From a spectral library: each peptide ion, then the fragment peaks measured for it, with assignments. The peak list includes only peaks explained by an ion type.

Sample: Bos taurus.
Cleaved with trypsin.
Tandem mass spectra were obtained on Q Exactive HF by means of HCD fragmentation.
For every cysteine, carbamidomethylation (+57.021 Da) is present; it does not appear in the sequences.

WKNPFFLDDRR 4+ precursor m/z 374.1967
159.092 100.00% [imm W]
175.119 84.00% [y1]
223.627 40.81% [y3^2+]
298.153 23.40% [b2-NH3]
314.194 14.30% [y2-NH3]
315.181 14.20% [b2]
331.221 31.42% [y2]
411.216 56.94% [y6^2+]
412.202 19.86% [b3-NH3]
429.223 35.27% [b3]
491.216 14.99% [internal FLDD]
509.252 13.94% [b4-NH3]
544.251 21.10% [y4-NH3]
561.269 12.63% [y4]
Match probability: 0.99

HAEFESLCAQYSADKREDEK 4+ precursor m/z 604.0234
147.113 76.32% [y1]
173.129 34.04% [internal SL-CO]
200.104 25.23% [internal AQ]
201.124 26.34% [internal SL]
209.104 37.79% [b2]
258.146 53.95% [y2-H2O]
276.156 51.96% [y2]
338.151 26.89% [b3]
360.137 25.12% [internal CAQ]
485.214 40.81% [b4]
571.606 30.93% [y14^3+]
614.258 68.38% [b5]
676.323 45.42% [y5]
683.283 75.63% [b6-H2O]
701.289 100.00% [b6]
796.360 48.16% [b7-H2O]
800.353 41.13% [y13^2+]
804.426 29.61% [y6]
814.374 28.72% [b7]
1240.583 33.29% [y10]
Match probability: 0.99

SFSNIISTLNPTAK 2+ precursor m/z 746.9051
147.113 32.12% [y1]
201.124 18.04% [y2-NH3]
202.083 41.41% [internal SN]
207.113 80.24% [a2]
215.139 13.33% [internal TL]
235.108 55.83% [b2]
304.131 72.79% [b3-H2O]
315.169 25.23% [internal SNI]
416.251 68.85% [y4]
418.175 27.50% [b4-H2O]
521.273 19.35% [a5]
530.292 33.44% [y5]
549.265 41.82% [b5]
744.427 25.76% [y7]
831.458 76.31% [y8]
944.543 100.00% [y9]
Match probability: 0.99

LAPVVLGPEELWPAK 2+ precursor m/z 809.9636
147.112 26.56% [y1]
157.133 15.64% [a2]
159.092 12.12% [imm W]
185.128 10.88% [b2]
201.123 11.56% [y2-NH3]
268.165 8.91% [internal APV]
282.181 21.72% [b3]
296.198 98.47% [internal PVV]
315.202 75.87% [y3]
353.256 11.43% [a4]
381.246 15.35% [b4]
409.280 34.72% [internal PVVL]
480.319 28.63% [b5]
501.283 24.49% [y4]
526.268 11.01% [internal ELWP]
743.402 10.42% [y6]
969.503 42.59% [y8]
1026.525 100.00% [y9]
1139.613 65.89% [y10]
1238.675 36.04% [y11]
Match probability: 0.99